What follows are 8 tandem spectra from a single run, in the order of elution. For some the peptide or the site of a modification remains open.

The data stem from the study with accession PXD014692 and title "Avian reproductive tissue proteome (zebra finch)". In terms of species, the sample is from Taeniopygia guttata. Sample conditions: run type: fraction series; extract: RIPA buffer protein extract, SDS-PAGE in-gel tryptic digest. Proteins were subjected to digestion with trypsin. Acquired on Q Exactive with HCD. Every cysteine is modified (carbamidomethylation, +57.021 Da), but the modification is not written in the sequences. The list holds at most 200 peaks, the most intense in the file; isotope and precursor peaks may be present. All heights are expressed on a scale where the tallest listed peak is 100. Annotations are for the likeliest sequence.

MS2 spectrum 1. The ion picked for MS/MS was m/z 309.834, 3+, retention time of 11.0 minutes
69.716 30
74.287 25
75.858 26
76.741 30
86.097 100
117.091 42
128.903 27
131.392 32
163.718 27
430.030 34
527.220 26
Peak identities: none
Peptide: not identified
Neutral mass: 926.480 Da

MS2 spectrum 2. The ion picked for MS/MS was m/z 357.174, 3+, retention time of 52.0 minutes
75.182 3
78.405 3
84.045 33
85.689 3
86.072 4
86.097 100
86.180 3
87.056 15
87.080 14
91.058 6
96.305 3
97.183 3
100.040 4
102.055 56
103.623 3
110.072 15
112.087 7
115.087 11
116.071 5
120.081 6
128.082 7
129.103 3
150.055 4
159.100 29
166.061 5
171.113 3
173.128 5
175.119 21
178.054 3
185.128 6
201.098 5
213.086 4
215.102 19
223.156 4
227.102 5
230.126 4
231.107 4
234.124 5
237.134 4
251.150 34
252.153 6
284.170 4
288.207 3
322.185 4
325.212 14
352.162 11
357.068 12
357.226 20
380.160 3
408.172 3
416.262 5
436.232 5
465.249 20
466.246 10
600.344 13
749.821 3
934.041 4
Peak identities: none
Peptide: none found
Neutral mass: 1068.500 Da

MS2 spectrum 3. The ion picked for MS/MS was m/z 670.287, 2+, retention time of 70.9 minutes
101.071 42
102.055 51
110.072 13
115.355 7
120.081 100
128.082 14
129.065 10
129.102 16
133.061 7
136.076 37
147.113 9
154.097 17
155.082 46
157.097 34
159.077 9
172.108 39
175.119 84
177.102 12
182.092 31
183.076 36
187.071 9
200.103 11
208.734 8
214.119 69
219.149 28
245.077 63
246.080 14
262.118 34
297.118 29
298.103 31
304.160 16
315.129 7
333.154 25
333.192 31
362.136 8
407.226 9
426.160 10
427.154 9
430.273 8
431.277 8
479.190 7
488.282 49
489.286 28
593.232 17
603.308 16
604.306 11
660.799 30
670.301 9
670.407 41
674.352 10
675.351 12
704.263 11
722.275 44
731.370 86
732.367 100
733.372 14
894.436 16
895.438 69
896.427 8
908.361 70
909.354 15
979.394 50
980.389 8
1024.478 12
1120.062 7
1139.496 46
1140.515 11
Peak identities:
120.08 → immonium F
908.36 → y7
214.12 → b3
102.06 → immonium E
979.39 → y8
722.28 → y6
157.10 → b2
262.12 → internal-GGF
333.15 → internal-GGFA
593.23 → y5
129.10 → a2
704.26 → y6-H2O
147.11 → y1
980.39 → y8 M+1
479.19 → y4
Peptide: VGGFAWENCGDK
How sure: 90%
PTMs: only the fixed ones
Intensity explained: 30%
Bonds covered: 8 of 11
Neutral mass: 1338.559 Da

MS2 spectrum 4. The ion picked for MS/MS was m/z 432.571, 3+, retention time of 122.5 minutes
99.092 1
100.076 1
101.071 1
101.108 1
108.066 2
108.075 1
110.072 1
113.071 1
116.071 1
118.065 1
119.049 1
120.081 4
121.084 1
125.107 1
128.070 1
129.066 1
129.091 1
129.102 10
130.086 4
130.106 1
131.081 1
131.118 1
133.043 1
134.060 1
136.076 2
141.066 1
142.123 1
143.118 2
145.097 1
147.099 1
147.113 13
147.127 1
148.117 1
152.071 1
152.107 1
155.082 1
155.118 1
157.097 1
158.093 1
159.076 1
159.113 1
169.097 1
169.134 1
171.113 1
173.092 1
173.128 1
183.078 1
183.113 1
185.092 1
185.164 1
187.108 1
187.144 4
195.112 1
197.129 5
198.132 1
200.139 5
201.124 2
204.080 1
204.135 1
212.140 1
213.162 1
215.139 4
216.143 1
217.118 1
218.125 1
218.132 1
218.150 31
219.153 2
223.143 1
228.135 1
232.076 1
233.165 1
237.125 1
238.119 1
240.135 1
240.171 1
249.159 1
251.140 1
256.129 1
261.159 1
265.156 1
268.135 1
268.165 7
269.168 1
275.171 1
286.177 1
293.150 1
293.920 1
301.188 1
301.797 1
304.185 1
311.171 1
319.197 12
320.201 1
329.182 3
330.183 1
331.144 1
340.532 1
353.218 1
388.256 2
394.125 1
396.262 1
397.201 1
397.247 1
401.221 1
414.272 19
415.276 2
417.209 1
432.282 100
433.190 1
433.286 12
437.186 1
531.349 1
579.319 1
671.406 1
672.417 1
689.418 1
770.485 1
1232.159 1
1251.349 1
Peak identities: none
Peptide: not identified
Neutral mass: 1294.691 Da

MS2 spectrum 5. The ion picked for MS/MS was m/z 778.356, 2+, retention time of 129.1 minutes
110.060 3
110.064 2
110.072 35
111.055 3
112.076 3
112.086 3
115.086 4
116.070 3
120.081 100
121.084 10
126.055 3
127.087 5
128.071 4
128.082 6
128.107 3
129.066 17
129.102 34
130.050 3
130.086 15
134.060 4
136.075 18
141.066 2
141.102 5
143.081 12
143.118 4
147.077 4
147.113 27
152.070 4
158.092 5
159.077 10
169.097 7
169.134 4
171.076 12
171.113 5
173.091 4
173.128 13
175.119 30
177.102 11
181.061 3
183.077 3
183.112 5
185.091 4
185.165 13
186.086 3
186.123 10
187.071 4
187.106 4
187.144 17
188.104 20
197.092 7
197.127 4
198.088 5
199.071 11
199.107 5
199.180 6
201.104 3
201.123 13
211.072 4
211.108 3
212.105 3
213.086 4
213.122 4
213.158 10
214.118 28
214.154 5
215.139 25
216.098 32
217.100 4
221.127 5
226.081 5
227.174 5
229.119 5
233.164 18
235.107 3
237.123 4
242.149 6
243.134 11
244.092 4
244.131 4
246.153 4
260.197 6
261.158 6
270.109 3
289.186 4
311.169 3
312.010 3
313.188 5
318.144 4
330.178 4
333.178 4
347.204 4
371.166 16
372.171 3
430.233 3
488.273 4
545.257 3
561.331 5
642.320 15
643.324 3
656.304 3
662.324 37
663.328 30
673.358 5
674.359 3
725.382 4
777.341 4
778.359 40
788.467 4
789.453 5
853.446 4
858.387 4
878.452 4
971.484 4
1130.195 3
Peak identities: none
Peptide: not identified
Neutral mass: 1554.697 Da

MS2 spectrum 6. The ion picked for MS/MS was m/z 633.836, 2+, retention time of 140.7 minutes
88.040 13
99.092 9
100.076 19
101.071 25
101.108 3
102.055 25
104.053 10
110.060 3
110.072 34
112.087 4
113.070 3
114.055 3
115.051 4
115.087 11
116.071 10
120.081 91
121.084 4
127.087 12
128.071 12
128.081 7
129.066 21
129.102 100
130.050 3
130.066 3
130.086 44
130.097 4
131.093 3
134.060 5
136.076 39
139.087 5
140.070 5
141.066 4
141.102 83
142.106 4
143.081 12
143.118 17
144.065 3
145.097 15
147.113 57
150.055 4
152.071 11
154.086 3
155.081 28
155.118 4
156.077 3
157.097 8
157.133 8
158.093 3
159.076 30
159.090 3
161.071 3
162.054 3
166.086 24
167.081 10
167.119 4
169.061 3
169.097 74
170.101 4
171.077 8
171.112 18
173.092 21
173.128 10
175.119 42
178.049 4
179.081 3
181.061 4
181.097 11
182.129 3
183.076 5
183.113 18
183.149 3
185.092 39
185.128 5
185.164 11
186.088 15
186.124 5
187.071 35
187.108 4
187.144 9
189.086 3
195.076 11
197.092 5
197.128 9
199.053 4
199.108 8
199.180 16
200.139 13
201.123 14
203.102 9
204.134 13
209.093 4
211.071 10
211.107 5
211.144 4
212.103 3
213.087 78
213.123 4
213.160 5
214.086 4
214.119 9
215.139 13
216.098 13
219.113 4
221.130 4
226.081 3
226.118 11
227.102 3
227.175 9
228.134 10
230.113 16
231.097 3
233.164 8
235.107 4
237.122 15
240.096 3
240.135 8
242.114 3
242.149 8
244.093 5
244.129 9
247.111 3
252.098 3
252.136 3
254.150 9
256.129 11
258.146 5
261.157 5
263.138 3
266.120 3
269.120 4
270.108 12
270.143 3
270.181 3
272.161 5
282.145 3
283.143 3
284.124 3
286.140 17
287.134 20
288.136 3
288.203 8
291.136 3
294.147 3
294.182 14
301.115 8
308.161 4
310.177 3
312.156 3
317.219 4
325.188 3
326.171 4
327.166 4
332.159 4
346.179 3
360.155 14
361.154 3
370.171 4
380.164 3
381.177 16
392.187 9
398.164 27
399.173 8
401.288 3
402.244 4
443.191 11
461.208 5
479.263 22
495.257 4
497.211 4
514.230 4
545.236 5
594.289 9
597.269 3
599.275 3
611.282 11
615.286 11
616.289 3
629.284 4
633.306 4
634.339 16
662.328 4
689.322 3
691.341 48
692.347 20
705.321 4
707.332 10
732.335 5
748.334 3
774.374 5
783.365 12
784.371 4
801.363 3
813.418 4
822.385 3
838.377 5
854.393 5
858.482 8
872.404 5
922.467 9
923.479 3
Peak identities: none
Peptide: no confident match
Neutral mass: 1265.657 Da

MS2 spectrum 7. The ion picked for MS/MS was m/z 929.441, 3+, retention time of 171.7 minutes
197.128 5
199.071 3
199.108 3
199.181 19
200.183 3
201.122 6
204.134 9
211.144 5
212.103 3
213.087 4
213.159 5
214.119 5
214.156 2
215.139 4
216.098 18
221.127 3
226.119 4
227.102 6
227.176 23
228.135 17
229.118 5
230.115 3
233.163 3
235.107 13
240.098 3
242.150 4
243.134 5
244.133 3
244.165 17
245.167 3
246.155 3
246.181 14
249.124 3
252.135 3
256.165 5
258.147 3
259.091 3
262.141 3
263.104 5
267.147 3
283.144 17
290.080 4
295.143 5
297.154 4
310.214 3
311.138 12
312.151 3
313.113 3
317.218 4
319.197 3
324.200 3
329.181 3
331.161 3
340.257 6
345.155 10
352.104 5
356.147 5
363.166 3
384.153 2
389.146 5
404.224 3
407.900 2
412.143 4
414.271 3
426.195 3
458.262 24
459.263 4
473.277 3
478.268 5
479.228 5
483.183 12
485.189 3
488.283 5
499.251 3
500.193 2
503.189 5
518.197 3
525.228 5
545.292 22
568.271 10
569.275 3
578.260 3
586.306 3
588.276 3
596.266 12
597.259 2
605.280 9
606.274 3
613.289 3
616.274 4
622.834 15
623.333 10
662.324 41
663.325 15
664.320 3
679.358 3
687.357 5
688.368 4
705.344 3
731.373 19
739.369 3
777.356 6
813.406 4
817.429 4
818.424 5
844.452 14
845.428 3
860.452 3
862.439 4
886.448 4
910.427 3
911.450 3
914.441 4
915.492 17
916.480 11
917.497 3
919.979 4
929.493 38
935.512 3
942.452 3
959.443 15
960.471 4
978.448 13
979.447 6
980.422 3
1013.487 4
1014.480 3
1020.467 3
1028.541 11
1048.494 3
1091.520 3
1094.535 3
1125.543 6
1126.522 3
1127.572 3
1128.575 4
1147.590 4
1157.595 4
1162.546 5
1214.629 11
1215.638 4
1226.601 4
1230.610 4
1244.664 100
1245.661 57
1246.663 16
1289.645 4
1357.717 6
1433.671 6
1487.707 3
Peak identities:
458.26 → y4
545.29 → y5
731.37 → y6
915.49 → y8
959.44 → b8
844.45 → y7
246.18 → y2
1214.63 → y11
211.14 → b2-NH3
459.26 → y4 M+1
914.44 → y16++
1215.64 → y11 M+1
Peptide: VKPEEDFNPEEEEGELALWSPDVK
How sure: 90%
PTMs: none
Intensity explained: 14%
Bonds covered: 8 of 23
Neutral mass: 2785.301 Da

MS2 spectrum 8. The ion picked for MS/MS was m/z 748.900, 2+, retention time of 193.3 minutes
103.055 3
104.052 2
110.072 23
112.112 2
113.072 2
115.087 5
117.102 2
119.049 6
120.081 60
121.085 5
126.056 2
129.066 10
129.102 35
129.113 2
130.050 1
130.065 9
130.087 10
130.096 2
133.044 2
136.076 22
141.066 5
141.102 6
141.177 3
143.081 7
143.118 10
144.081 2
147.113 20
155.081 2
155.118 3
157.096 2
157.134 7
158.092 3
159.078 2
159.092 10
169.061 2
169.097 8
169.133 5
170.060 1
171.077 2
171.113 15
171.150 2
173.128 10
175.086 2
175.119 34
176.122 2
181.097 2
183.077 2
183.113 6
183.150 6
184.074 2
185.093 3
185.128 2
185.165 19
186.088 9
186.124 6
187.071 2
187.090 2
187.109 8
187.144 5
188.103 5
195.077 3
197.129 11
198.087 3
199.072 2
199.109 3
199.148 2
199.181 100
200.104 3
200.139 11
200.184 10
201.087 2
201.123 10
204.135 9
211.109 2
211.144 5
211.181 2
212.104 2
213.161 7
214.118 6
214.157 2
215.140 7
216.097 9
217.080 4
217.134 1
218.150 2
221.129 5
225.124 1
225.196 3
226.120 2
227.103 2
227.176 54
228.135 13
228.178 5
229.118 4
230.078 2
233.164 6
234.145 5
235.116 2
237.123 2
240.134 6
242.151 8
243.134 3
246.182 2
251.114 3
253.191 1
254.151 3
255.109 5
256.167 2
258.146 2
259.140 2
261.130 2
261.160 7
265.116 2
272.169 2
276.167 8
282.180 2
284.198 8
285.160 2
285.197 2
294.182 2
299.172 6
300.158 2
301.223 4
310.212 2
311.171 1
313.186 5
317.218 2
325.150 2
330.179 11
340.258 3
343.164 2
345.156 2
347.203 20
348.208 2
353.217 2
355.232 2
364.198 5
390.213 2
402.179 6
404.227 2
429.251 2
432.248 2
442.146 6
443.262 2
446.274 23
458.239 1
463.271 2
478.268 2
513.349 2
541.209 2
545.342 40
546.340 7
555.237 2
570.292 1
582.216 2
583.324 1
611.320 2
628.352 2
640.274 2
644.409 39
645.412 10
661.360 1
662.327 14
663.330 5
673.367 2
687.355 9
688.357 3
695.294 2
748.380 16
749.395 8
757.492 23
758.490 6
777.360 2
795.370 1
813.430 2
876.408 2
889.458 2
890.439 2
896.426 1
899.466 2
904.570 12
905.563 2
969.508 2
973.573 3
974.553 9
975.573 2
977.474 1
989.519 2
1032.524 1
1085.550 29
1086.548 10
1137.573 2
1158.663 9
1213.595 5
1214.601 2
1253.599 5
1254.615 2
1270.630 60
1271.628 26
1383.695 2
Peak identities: none
Peptide: unknown
Neutral mass: 1495.785 Da